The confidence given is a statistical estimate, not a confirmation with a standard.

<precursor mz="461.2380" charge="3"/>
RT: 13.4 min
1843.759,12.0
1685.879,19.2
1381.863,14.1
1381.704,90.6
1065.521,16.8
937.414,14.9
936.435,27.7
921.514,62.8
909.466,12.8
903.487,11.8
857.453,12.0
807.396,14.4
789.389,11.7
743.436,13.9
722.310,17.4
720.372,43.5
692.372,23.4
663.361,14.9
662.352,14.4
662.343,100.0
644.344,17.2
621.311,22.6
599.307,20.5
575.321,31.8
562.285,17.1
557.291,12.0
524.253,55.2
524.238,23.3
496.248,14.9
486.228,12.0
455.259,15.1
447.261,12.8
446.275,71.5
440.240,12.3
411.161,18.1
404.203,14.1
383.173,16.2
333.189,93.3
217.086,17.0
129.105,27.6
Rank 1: SADHLPVSEISAR (0.99)
Mods: none | Formula: C58H96N18O21 | Calculated monoisotopic mass: 1380.6997 Da | Mass error: -5.5 ppm | Matched intensity: 59% | Backbone bonds with an ion: 7 of 12 | Protein match: Dihydrolipoamide acetyltransferase component of pyruvate dehydrogenase complex (TcWFU_008633, A0ABR4QA03) | Measured neutral mass: 1380.692 Da | Residues whose order the peaks leave open: S1-H4, S11-R13
Ions assigned:
1843.759,12.0 = none
1685.879,19.2 = none
1381.863,14.1 = none
1381.704,90.6 = prec
1065.521,16.8 = none
937.414,14.9 = none
936.435,27.7 = b9
921.514,62.8 = none
909.466,12.8 = none
903.487,11.8 = none
857.453,12.0 = none
807.396,14.4 = b8
789.389,11.7 = b8-H2O
743.436,13.9 = none
722.310,17.4 = none
720.372,43.5 = b7
692.372,23.4 = a7
663.361,14.9 = none
662.352,14.4 = none
662.343,100.0 = y6
644.344,17.2 = y6-H2O
621.311,22.6 = b6
599.307,20.5 = none
575.321,31.8 = y5
562.285,17.1 = none
557.291,12.0 = none
524.253,55.2 = b5
524.238,23.3 = none
496.248,14.9 = none
486.228,12.0 = none
455.259,15.1 = none
447.261,12.8 = none
446.275,71.5 = y4
440.240,12.3 = none
411.161,18.1 = b4
404.203,14.1 = b8 2+
383.173,16.2 = none
333.189,93.3 = y3
217.086,17.0 = none
129.105,27.6 = none

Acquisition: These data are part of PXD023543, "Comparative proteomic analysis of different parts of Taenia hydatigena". The biological source of the sample is Taenia hydatigena. Proteins were subjected to digestion with trypsin. Data were collected on TripleTOF 5600.